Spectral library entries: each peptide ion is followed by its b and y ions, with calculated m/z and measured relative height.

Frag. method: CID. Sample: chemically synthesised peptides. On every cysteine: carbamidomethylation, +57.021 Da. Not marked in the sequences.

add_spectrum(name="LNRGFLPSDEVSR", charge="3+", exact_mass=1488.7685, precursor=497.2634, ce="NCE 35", ms2={175.119: (1, "y1"), 262.151: (3, "y2"), 294.666: (2, "b5(2+)"), 303.148: (1, "y5(2+)"), 351.208: (13, "b6(2+)"), 361.219: (7, "y3"), 384.235: (2, "b3"), 395.190: (100, "y7(2+)"), 399.735: (9, "b7(2+)"), 441.257: (2, "b4"), 443.251: (8, "b8(2+)"), 451.733: (8, "y8(2+)"), 490.262: (6, "y4"), 565.285: (5, "b10(2+)"), 588.325: (21, "b5"), 605.289: (8, "y5"), 614.820: (4, "b11(2+)"), 631.828: (2, "y11(2+)"), 658.336: (1, "b12(2+)"), 688.849: (1, "y12(2+)"), 692.321: (10, "y6"), 701.409: (75, "b6"), 789.374: (28, "y7")})

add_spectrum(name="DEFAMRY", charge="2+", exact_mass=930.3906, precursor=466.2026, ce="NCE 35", ms2={182.081: (20, "y1"), 245.077: (58, "b2"), 338.182: (11, "y2"), 344.168: (8, "y5(2+)"), 375.666: (10, "b6(2+)"), 392.145: (33, "b3"), 540.260: (54, "y4"), 594.223: (5, "b5"), 687.328: (100, "y5"), 750.324: (27, "b6")})

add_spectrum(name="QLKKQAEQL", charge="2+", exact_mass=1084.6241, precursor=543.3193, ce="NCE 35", ms2={242.150: (40, "b2"), 249.674: (2, "b4(2+)"), 260.160: (23, "y2"), 370.245: (4, "b3"), 389.203: (9, "y3"), 413.743: (26, "b7(2+)"), 422.748: (32, "y7(2+)"), 460.240: (89, "y4"), 477.772: (100, "b8(2+)"), 479.290: (34, "y8(2+)"), 498.340: (15, "b4"), 588.299: (15, "y5"), 626.398: (6, "b5"), 697.436: (6, "b6"), 716.394: (49, "y6"), 826.478: (28, "b7"), 844.489: (36, "y7")})

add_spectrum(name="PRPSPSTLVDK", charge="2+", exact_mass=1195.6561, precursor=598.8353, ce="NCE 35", ms2={254.161: (37, "b2"), 262.140: (37, "y2"), 361.208: (17, "y3"), 362.193: (5, "b7(2+)"), 418.735: (19, "b8(2+)"), 438.246: (7, "b4"), 468.269: (9, "b9(2+)"), 472.258: (1, "y9(2+)"), 474.292: (9, "y4"), 525.783: (23, "b10(2+)"), 535.299: (2, "b5"), 550.309: (4, "y10(2+)"), 575.340: (6, "y5"), 622.331: (7, "b6"), 723.378: (19, "b7"), 759.425: (10, "y7"), 836.462: (52, "b8"), 935.531: (100, "b9"), 943.509: (78, "y9"), 1050.558: (78, "b10")})

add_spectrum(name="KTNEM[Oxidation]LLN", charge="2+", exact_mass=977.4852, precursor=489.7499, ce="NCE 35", ms2={246.145: (4, "y2"), 344.193: (1, "b3"), 359.229: (4, "y3"), 367.181: (6, "b6(2+)"), 423.723: (17, "b7(2+)"), 473.235: (8, "b4"), 506.264: (3, "y4"), 620.271: (4, "b5"), 635.307: (1, "y5"), 733.355: (17, "b6"), 846.439: (100, "b7")})

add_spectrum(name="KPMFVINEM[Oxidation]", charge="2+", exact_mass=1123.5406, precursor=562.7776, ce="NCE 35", ms2={166.053: (12, "y1"), 226.155: (10, "b2"), 295.096: (17, "y2"), 357.195: (13, "b3"), 409.139: (66, "y3"), 480.255: (6, "b8(2+)"), 504.264: (52, "b4"), 522.223: (69, "y4"), 603.332: (77, "b5"), 621.291: (35, "y5"), 716.416: (100, "b6"), 768.360: (10, "y6"), 830.459: (45, "b7"), 899.400: (8, "y7"), 959.502: (52, "b8")})

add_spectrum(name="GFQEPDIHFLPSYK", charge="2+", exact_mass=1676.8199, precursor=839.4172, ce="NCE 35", ms2={310.176: (3, "y2"), 333.156: (4, "b3"), 397.208: (3, "y3"), 446.240: (2, "y7(2+)"), 462.198: (11, "b4"), 494.261: (54, "y4"), 502.782: (3, "y8(2+)"), 536.248: (4, "b9(2+)"), 559.251: (2, "b5"), 560.295: (1, "y9(2+)"), 592.790: (3, "b10(2+)"), 607.345: (21, "y5"), 608.822: (15, "y10(2+)"), 641.317: (4, "b11(2+)"), 673.343: (3, "y11(2+)"), 674.278: (5, "b6"), 684.833: (2, "b12(2+)"), 737.372: (9, "y12(2+)"), 754.413: (16, "y6"), 766.364: (4, "b13(2+)"), 787.362: (9, "b7"), 810.906: (7, "y13(2+)"), 891.472: (18, "y7"), 924.421: (11, "b8"), 1004.556: (16, "y8"), 1071.489: (20, "b9"), 1119.583: (28, "y9"), 1184.573: (77, "b10"), 1216.636: (100, "y10"), 1281.626: (2, "b11"), 1345.679: (14, "y11"), 1368.658: (2, "b12"), 1473.737: (1, "y12"), 1531.722: (4, "b13")})

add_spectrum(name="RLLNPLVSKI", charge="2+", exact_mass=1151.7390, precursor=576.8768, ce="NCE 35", ms2={260.197: (7, "y2"), 297.690: (6, "b5(2+)"), 347.229: (16, "y3"), 354.232: (5, "b6(2+)"), 383.277: (3, "b3"), 403.766: (4, "b7(2+)"), 446.297: (7, "y4"), 447.282: (4, "b8(2+)"), 497.319: (27, "b4"), 511.329: (10, "b9(2+)"), 559.381: (12, "y5"), 656.434: (6, "y6"), 707.456: (28, "b6"), 806.525: (100, "b7"), 893.557: (39, "b8"), 1021.652: (4, "b9")})

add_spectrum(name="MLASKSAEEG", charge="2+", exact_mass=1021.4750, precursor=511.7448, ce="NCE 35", ms2={205.082: (3, "y2"), 245.132: (25, "b2"), 316.169: (13, "b3"), 334.124: (1, "y3"), 345.186: (2, "b7(2+)"), 389.682: (3, "y8(2+)"), 403.201: (6, "b4"), 405.162: (2, "y4"), 409.707: (3, "b8(2+)"), 446.225: (8, "y9(2+)"), 474.229: (60, "b9(2+)"), 492.194: (11, "y5"), 531.296: (3, "b5"), 618.328: (3, "b6"), 620.289: (10, "y6"), 689.365: (6, "b7"), 707.321: (17, "y7"), 778.358: (100, "y8"), 818.408: (14, "b8"), 891.442: (8, "y9")})

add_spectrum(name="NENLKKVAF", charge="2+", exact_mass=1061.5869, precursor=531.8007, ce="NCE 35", ms2={166.086: (32, "y1"), 237.123: (59, "y2"), 244.093: (51, "b2"), 336.192: (5, "y3"), 358.136: (32, "b3"), 410.258: (100, "y7(2+)"), 413.743: (22, "b7(2+)"), 449.261: (70, "b8(2+)"), 464.287: (46, "y4"), 471.220: (35, "b4"), 474.779: (43, "y8(2+)"), 592.382: (65, "y5"), 599.315: (5, "b5"), 705.466: (35, "y6"), 727.410: (27, "b6"), 819.509: (62, "y7"), 826.478: (70, "b7"), 897.515: (14, "b8")})